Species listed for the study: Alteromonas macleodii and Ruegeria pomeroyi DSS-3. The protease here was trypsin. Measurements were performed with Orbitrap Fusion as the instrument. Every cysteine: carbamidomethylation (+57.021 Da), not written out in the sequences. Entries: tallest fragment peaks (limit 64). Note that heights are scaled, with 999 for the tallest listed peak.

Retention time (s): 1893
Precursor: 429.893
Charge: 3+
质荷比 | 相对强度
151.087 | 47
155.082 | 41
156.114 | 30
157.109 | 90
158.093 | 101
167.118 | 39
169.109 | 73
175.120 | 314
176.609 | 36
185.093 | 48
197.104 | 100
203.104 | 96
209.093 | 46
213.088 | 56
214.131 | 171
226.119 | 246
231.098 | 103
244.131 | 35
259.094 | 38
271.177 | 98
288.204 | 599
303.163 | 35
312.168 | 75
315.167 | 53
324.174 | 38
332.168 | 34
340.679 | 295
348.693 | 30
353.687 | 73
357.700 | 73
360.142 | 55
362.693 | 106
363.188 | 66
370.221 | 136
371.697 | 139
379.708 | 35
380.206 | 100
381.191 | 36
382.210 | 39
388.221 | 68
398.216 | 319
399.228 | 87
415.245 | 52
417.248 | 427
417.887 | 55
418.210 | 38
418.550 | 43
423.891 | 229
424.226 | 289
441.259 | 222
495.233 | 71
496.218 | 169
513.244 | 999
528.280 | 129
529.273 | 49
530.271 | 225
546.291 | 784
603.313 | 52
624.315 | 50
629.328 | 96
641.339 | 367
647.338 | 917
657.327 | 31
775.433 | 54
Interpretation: RGPSDKTEELR [confident, 99%]
Mods: none
Elemental formula: C52H90N18O20
Bonds covered: 8 of 10
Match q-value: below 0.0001
From protein: Fumarate hydratase class I (SPO1498, Q5LTB6)
Species: Ruegeria pomeroyi
Marked peaks:
155.082,internal-GP
157.109,y(1)-H2O
158.093,y(1)-NH3
175.120,y(1)
185.093,internal-PS
197.104,b(2)-NH3
203.104,internal-TE-CO
213.088,internal-TE-H2O
214.131,b(2)
231.098,internal-TE
244.131,internal-DK
259.094,internal-EE
271.177,y(2)-NH3
288.204,y(2)
312.168,b(6)-H2O++
315.167,y(5)-H2O++
324.174,y(5)++
360.142,internal-TEE
362.693,b(7)-H2O++
363.188,b(7)-NH3++
370.221,a(4)
371.697,b(7)++
379.708,y(6)-NH3++
380.206,b(4)-H2O
381.191,b(4)-NH3
388.221,y(6)++
398.216,b(4)
417.248,y(3)
423.891,parent-H2O+++
424.226,parent-H2O+++ isotope
495.233,b(5)-H2O
496.218,b(5)-NH3
513.244,b(5)
528.280,y(4)-H2O
546.291,y(4)
624.315,b(6)-NH3
629.328,y(5)-H2O
641.339,b(6)
647.338,y(5)
775.433,y(6)